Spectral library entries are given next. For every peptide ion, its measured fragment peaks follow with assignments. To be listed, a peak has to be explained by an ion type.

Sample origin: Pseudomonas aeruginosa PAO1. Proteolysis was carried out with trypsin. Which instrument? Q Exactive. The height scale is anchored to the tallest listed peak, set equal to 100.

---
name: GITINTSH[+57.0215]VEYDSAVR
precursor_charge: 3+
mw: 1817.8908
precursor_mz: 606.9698
mzs: [158.092,171.113,175.119,187.144,197.129,200.141,201.122,215.138,228.134,229.117,244.166,254.150,272.160,432.257,547.285,566.771,610.291,660.814,708.832,709.329,710.341,717.833,824.897,825.400,839.387,938.451]
intensities: [5.9,47.6,41.0,59.4,6.6,5.1,7.5,6.5,5.6,5.4,12.5,21.6,26.0,78.5,10.5,20.8,10.7,8.6,8.4,11.9,54.9,51.9,23.2,34.2,37.6,100.0]
assignment: ["y1-NH3","b2","y1","int. IT-CO","int. IT-H2O","int. IN-CO","int. VE-CO","int. IT","int. IN","int. VE","a3","b3-H2O","b3","y4","y5","y9 2+","y10 2+","y11 2+","y12-H2O 2+","y12-NH3 2+","y6","y12 2+","y14 2+","y14 2+ M+1","y7","y8"]
How sure: fairly confident, 90%